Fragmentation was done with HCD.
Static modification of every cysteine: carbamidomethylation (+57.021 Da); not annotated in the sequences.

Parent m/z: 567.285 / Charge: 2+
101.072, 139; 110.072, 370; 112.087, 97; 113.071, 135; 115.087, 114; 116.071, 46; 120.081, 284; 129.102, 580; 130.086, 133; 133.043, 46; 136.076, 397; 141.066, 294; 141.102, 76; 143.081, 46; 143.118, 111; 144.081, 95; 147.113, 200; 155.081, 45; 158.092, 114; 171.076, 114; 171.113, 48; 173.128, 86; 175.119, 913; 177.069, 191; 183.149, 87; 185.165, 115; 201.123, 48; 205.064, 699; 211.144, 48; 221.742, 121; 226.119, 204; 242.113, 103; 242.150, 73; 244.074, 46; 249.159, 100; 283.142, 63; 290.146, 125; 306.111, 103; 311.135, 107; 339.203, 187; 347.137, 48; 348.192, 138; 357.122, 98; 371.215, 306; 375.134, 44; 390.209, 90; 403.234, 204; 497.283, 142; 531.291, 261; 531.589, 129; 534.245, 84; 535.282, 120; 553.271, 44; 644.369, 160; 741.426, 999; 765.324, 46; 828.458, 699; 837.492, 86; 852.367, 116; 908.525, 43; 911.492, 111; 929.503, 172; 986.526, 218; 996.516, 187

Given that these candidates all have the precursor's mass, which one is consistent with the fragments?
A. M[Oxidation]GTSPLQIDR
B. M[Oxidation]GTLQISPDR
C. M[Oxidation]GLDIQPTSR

Best fit: A

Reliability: confident, 99%
Assignments: y1 175.119; y2 290.146; y3 403.234; y4 531.291; y5 644.369; y6 741.426; y6++ 371.215; y7 828.458; y8 929.503; y9 986.526; b2 205.064; b3 306.111; y1-NH3 158.092; y8-H2O 911.492; b2-CH4SO 141.066; b3-CH4SO 242.113; b4-H2O 375.134; a2 177.069; p-CH4SO++ 535.282; internal PL-CO 183.149; internal PL 211.144; internal LQ 242.150; internal PLQ 339.203; immonium Q 101.072; immonium R-NH3 112.087